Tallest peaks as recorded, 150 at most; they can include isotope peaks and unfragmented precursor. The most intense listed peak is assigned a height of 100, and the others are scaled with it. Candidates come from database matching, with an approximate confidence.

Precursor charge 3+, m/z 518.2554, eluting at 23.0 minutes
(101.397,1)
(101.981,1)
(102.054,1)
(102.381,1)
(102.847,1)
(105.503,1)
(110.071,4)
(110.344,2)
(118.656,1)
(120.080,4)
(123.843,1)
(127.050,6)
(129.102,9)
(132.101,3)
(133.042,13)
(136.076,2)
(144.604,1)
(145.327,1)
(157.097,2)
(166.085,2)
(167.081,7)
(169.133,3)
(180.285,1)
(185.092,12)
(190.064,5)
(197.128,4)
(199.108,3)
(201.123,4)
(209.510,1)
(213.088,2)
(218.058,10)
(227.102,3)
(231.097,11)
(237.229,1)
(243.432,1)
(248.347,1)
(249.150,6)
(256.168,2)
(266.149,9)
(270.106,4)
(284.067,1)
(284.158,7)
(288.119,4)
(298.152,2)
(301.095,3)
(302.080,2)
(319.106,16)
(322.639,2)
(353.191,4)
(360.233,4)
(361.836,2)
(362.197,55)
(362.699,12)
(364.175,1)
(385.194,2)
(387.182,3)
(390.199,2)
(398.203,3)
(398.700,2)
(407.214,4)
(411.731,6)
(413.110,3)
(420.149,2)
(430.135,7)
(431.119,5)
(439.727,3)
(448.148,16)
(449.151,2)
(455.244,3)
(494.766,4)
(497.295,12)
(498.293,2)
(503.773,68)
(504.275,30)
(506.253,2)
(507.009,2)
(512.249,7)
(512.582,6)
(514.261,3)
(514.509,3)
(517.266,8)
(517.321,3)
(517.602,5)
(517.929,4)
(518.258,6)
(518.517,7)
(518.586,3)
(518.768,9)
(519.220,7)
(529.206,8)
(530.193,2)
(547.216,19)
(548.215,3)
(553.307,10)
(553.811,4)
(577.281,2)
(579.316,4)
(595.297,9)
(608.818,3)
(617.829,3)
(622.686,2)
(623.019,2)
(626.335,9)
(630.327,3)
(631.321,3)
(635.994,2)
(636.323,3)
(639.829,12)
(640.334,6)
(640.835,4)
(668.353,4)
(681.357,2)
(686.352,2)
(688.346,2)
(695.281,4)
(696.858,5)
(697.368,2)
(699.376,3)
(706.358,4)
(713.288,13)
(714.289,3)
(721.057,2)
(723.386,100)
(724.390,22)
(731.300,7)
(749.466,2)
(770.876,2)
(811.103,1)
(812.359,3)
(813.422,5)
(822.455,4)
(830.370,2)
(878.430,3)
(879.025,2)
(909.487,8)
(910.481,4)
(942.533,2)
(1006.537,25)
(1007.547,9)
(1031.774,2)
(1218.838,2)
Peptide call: C[Carbamidomethyl]GTEVPSVPEHGRK 0.99
Mods: carbamidomethylation on C1; Chemical formula: C64H105N21O22S; Theoretical neutral mass: 1551.7464 Da; Mass error: -1.3 ppm; Intensity explained: 75%; Protein match: Alpha-2-macroglobulin (A2M, P01023); Position in protein: 883-896; Taxon: Homo sapiens; Residues the ladder does not order: G12-K14
Fragment assignments: {"360.233": "y3", "497.295": "y4", "249.150": "y4^2", "626.335": "y5", "723.386": "y6", "362.197": "y6^2", "822.455": "y7", "411.731": "y7^2", "909.487": "y8", "455.244": "y8^2", "1006.537": "y9", "503.773": "y9^2", "553.307": "y10^2", "617.829": "y11^2", "668.353": "y12^2", "696.858": "y13^2", "218.058": "b2", "319.106": "b3", "448.148": "b4", "547.216": "b5", "731.300": "b7", "830.370": "b8", "129.102": "y1-H2O", "706.358": "y6-NH3", "353.191": "y6-H2O^2", "494.766": "y9-H2O^2", "608.818": "y11-H2O^2", "688.346": "y13-NH3^2", "301.095": "b3-H2O", "430.135": "b4-H2O", "529.206": "b5-H2O", "713.288": "b7-H2O", "812.359": "b8-H2O", "133.042": "a1", "190.064": "a2", "519.220": "a5", "512.249": "prec-H2O^3", "518.258": "prec^3", "157.097": "PS-CO internal", "167.081": "PS-H2O internal", "169.133": "VP-CO internal", "185.092": "PS internal", "197.128": "VP internal", "199.108": "PE-CO internal", "213.088": "TE-H2O internal", "227.102": "PE internal", "231.097": "TE internal", "266.149": "VPS-H2O internal", "270.106": "GTE-H2O internal", "284.158": "VPS internal", "288.119": "GTE internal", "577.281": "PEHGR internal", "102.054": "immonium E", "110.071": "immonium H", "362.699": "y6^2+i", "449.151": "b4+i", "504.275": "y9^2+i", "512.582": "prec-H2O^3+i", "548.215": "b5+i", "553.811": "y10^2+i", "714.289": "b7-H2O+i", "724.390": "y6+i", "1007.547": "y9+i"}

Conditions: Sample from Homo sapiens. Fragmented using HCD.